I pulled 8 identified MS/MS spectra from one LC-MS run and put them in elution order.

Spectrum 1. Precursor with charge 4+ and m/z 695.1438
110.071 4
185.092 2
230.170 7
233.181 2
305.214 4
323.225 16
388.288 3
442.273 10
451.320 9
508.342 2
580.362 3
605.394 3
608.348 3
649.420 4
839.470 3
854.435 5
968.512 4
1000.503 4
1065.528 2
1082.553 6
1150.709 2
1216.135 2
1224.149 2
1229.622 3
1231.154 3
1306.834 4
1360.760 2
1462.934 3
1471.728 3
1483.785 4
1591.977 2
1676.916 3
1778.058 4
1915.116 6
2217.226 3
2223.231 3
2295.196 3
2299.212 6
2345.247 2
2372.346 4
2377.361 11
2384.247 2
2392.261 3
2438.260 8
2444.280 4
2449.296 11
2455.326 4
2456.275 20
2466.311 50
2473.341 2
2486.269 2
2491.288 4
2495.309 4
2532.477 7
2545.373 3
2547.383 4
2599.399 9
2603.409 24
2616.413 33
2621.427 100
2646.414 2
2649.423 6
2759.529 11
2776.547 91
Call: (+304.21)-EDNSIHWERPQK(+304.21)PTK(+304.21)
Match confidence: highly likely
Modifications: a TMTpro tag on the N-terminus, a TMTpro tag on K12 and a TMTpro tag on K15
Precursor neutral mass: 2776.546 Da
Labelled peaks:
451.320 y1
1915.116 y10
110.071 Imm-H
649.420 y3
1306.834 y6
1778.058 y9
305.214 tag ion
1000.503 b6
605.394 y5^2
1462.934 y7
1471.728 b9
1591.977 y8

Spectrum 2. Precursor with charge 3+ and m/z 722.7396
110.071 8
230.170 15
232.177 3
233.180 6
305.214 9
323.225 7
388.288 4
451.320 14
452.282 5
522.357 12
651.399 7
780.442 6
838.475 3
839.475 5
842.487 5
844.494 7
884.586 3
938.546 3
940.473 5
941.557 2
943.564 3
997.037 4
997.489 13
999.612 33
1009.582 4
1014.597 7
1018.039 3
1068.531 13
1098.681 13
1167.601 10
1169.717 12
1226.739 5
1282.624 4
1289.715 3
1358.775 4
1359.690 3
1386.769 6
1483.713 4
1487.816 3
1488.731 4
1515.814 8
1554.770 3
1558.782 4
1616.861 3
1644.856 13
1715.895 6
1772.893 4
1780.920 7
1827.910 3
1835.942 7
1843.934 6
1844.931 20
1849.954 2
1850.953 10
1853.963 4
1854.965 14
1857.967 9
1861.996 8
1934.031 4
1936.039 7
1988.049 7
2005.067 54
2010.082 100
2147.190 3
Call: (+304.21)-FK(+304.21)DVAGC(+57.02)EEAK(+304.21)
Match confidence: almost certain
Modifications: a TMTpro tag on the N-terminus, a TMTpro tag on K2, carbamidomethylation on C7 and a TMTpro tag on K11
Protein match: AFG3 like matrix AAA peptidase subunit 2 (Afg3l2, F1LN92)
Protein positions: 306-316
Species: Rattus norvegicus
Precursor neutral mass: 2165.197 Da
Labelled peaks:
999.612 b3
451.320 y1
1644.856 b9
997.489 y6
1098.681 b4
1068.531 y7
1169.717 b5
522.357 y2
1167.601 y8
305.214 tag ion
1515.814 b8
651.399 y3
780.442 y4
1715.895 b10
1386.769 b7
1226.739 b6
452.282 b1
940.473 y5
1358.775 a7
1282.624 y9
1616.861 a9
1487.816 a8
884.586 b2

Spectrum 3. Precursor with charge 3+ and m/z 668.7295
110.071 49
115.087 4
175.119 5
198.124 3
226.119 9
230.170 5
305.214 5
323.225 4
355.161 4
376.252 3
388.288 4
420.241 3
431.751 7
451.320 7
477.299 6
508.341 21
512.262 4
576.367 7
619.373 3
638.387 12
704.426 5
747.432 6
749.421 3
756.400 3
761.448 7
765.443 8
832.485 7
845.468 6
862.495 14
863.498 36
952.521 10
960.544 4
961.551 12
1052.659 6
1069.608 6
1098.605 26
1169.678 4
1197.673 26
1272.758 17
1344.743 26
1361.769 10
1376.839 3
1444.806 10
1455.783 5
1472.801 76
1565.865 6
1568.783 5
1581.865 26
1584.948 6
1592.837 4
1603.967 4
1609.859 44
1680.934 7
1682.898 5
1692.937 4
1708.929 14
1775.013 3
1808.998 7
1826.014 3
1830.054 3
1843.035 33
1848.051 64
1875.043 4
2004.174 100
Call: (+304.21)-DLSK(+304.21)PVGALNPER
Match confidence: highly likely
Modifications: a TMTpro tag on the N-terminus and a TMTpro tag on K4
Precursor neutral mass: 2003.167 Da
Labelled peaks:
2004.174 p
952.521 y9
1584.948 y12
1052.659 b4
175.119 y1
305.214 tag ion
1603.967 b10
420.241 b1
1830.054 b12
756.400 y7
1376.839 b8

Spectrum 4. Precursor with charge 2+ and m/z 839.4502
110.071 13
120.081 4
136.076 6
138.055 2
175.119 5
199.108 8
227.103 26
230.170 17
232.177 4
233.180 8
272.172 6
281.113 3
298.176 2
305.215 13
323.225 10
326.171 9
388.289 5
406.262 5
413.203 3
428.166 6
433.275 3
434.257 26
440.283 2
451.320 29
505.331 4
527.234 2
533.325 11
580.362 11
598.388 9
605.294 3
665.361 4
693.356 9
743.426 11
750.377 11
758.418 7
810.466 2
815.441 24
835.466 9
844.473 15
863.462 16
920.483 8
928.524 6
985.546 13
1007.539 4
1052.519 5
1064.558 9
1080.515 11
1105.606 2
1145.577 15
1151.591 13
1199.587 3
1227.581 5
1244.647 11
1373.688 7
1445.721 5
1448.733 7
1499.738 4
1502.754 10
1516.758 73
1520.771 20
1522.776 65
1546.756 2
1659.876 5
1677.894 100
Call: (+304.21)-EVC(+57.02)GLGC(+57.02)FK(+304.21)
Match confidence: almost certain
Modifications: a TMTpro tag on the N-terminus, carbamidomethylation on C3, carbamidomethylation on C7 and a TMTpro tag on K9
Protein match: Uncharacterized protein KIAA0930 homolog (Q4G008)
Protein positions: 17-25
Species: Rattus norvegicus
Precursor neutral mass: 1676.886 Da
Labelled peaks:
1677.894 p
451.320 y1
434.257 b1
815.441 y4
863.462 b5
1145.577 y7
985.546 y6
305.215 tag ion
750.377 b4
533.325 b2
1244.647 y8
1080.515 b7
693.356 b3
835.466 a5
598.388 y2
920.483 b6
758.418 y3
928.524 y5
406.262 a1
1052.519 a7
1227.581 b8
120.081 Imm-F
665.361 a3
505.331 a2
1199.587 a8

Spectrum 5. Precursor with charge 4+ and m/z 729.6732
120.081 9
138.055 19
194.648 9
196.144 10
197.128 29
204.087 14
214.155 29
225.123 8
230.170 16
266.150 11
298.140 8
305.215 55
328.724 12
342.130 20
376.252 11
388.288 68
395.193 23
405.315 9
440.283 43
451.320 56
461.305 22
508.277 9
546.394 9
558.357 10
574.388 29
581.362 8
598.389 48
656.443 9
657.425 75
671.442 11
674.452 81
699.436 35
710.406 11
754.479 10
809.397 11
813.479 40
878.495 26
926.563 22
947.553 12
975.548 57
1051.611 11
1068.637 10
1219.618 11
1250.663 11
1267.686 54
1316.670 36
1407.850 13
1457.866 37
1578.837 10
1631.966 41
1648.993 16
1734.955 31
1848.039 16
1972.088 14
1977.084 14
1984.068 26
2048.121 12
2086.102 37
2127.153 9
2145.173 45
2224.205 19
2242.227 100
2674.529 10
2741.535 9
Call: (+304.21)-QLK(+304.21)PPAELYPEDINTFK(+304.21)
Match confidence: highly likely
Modifications: a TMTpro tag on the N-terminus, a TMTpro tag on K3 and a TMTpro tag on K17
Protein match: MICOS complex subunit MIC60 (Immt, A0A8I6A9C1)
Protein positions: 674-690
Species: Rattus norvegicus
Precursor neutral mass: 2914.664 Da
Labelled peaks:
451.320 y1
305.215 tag ion
1267.686 y8
598.389 y2
1631.966 b9-NH3
813.479 y4
699.436 y3
395.193 int. PPAE
926.563 y5
342.130 int. PED
1648.993 b9
1972.088 b12-H2O
266.150 int. PPA
1250.663 y8-NH3
120.081 Imm-F
508.277 int. PPAEL
298.140 int. PAE
581.362 y2-NH3

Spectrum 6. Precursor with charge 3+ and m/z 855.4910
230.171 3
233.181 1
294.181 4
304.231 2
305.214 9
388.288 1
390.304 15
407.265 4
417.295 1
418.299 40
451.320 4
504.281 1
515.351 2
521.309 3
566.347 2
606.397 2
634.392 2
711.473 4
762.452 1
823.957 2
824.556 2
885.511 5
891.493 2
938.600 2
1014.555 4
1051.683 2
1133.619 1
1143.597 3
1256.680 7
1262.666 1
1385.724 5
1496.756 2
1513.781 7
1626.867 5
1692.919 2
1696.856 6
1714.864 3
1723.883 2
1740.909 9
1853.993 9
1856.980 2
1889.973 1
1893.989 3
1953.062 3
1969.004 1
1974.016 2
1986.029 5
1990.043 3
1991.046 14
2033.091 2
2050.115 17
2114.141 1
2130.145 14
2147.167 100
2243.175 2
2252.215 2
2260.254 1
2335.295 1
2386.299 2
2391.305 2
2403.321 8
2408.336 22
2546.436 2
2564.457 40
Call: (+304.21)-LPPVLNLQELEEYRDK(+304.21)
Match confidence: almost certain
Modifications: a TMTpro tag on the N-terminus and a TMTpro tag on K16
Precursor neutral mass: 2563.451 Da
Labelled peaks:
2147.167 y15
418.299 b1
2564.457 p
2050.115 y14
390.304 a1
2130.145 y15-NH3
1853.993 y12
305.214 tag ion
1740.909 y11
1513.781 y9
1256.680 y7
885.511 y4
1626.867 y10
1385.724 y8
451.320 y1
711.473 b4
294.181 int. PPV
1014.555 y5
407.265 int. PPVL
1953.062 y13
1143.597 y6
521.309 int. PPVLN
515.351 b2
938.600 b6
634.392 int. PPVLNL
1496.756 y9-NH3
566.347 y2
2033.091 y14-NH3
824.556 b5
1051.683 b7
1723.883 y11-NH3
2114.141 b15

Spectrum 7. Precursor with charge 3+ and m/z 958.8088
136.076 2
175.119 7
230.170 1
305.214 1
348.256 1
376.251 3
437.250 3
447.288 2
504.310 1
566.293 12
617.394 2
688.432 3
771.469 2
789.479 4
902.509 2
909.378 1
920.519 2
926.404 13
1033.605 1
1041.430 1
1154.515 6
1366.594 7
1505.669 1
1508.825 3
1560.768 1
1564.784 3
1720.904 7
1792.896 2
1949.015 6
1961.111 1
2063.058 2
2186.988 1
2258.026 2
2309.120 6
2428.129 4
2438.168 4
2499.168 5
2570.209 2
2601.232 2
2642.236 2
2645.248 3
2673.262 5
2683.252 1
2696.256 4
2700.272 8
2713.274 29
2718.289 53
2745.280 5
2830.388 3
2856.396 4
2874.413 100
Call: (+304.21)-AAGLATMISTMRPDIDNMDEYVR
Match confidence: almost certain
Modifications: a TMTpro tag on the N-terminus
Protein match: Splicing factor 3B subunit 1 (Sf3b1, G3V7T6)
Protein positions: 603-625
Species: Rattus norvegicus
Precursor neutral mass: 2873.405 Da
Labelled peaks:
2874.413 p
926.404 y7
566.293 y4
1720.904 b14
175.119 y1
1366.594 y11
1949.015 b16
2309.120 b19
1154.515 y9
2499.168 y22
2438.168 b20
789.479 b6
2428.129 y21
376.251 b1
437.250 y3
1508.825 b12
688.432 b5
771.469 b6-H2O
920.519 b7
617.394 b4
2601.232 b21
2258.026 y19
136.076 Imm-Y
2063.058 b17
902.509 b7-H2O
447.288 b2
1033.605 b8
504.310 b3
1041.430 y8
2683.252 b22-NH3
2186.988 y18
1505.669 y12-NH3
305.214 tag ion
348.256 a1
909.378 y7-NH3

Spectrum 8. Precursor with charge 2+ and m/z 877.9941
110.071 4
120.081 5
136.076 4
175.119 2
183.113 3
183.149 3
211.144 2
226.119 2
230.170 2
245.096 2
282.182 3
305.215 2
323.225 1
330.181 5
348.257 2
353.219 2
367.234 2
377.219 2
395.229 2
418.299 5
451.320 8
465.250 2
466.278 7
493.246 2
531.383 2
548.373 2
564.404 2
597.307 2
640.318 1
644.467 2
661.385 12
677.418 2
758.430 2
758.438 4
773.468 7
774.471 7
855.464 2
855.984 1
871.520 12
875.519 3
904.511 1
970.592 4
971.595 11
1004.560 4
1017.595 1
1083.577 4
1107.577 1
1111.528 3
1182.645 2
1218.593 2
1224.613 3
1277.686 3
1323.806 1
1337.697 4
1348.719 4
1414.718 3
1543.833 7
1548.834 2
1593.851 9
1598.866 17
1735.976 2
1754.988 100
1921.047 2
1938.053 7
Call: (+304.21)-LLLTLTEEEFSR
Match confidence: highly likely
Modifications: a TMTpro tag on the N-terminus
Protein match: Bifunctional apoptosis regulator (Bfar, Q5PQN2)
Protein positions: 214-225
Species: Rattus norvegicus
Precursor neutral mass: 1753.974 Da
Labelled peaks:
1754.988 p
418.299 b1
120.081 Imm-F
1337.697 y11
1224.613 y10
1111.528 y9
305.215 tag ion
175.119 y1
531.383 b2
644.467 b3
Likely interfering peptide: (+304.21)-LQDPLVPIAAPM(+15.99)PPSIPQSNLETPPLPPPR/4 at m/z 876.49, with y4 466.278, b3 661.385, b4 758.438, y7 773.468, b5 871.520, b6 970.592

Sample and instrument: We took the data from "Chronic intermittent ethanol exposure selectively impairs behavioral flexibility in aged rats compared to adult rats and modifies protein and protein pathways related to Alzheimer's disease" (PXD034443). The sample originates from Rattus norvegicus. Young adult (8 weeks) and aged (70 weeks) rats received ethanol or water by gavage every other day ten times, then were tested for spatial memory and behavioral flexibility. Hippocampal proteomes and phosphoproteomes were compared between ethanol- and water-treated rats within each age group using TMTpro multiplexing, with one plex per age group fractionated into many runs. The sample was digested using trypsin. The instrument in this experiment was Q Exactive HF.